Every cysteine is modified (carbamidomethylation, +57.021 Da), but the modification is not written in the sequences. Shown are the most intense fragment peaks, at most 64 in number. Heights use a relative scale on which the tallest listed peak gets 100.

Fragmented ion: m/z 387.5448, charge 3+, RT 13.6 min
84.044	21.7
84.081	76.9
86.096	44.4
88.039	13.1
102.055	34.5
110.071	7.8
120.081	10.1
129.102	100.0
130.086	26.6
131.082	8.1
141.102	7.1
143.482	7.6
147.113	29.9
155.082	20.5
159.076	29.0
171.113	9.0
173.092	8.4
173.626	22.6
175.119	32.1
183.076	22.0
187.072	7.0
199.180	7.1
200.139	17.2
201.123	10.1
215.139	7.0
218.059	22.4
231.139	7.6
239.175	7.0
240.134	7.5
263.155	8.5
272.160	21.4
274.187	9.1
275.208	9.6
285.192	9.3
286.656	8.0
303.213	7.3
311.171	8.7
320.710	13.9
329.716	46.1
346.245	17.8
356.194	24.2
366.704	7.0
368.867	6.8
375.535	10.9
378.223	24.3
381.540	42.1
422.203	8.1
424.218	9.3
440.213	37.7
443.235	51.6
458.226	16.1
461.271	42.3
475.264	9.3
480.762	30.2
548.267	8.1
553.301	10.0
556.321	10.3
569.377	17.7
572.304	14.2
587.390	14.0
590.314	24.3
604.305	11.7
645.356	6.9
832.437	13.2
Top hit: [+42.0106]-SAKEIEDAKK
Posterior probability: 90%
Modified residues: acetylation on the N-terminus
Calculated monoisotopic mass: 1159.6085 Da
Mass error: +3.5 ppm
Bonds covered: 7 of 9
From protein: Mitotic chromosome and X-chromosome-associated protein mix-1 (mix-1, Q09591)
Taxon: Caenorhabditis elegans
Measured neutral mass: 1159.613 Da
Order taken from the database: S1-K3
Peak identities:
  84.044 immonium E-H2O
  84.081 immonium K-NH3
  86.096 immonium L/I
  88.039 immonium D
  102.055 a(1)
  129.102 y(1)-H2O
  130.086 y(1)-NH3
  147.113 y(1)
  173.092 a(2)
  173.626 y(3)^2
  183.076 b(2)-H2O
  231.139 y(4)^2
  275.208 y(2)
  286.656 y(5)-H2O^2
  311.171 b(3)-H2O
  346.245 y(3)
  381.540 precursor-H2O^3
  440.213 b(4)-H2O
  458.226 b(4)
  461.271 y(4)
  553.301 b(5)-H2O
  572.304 y(5)-H2O
  590.314 y(5)
  832.437 y(7)

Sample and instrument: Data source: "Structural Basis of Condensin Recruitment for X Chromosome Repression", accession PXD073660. Taxonomy: Caenorhabditis elegans. Conditions of this sample: treatment: BS3 cross-linking; dose: 0.5 mM BS3; extract: in-gel trypsin digest of cross-linked bands. Cleaved with trypsin. Acquisition instrument: Orbitrap Ascend.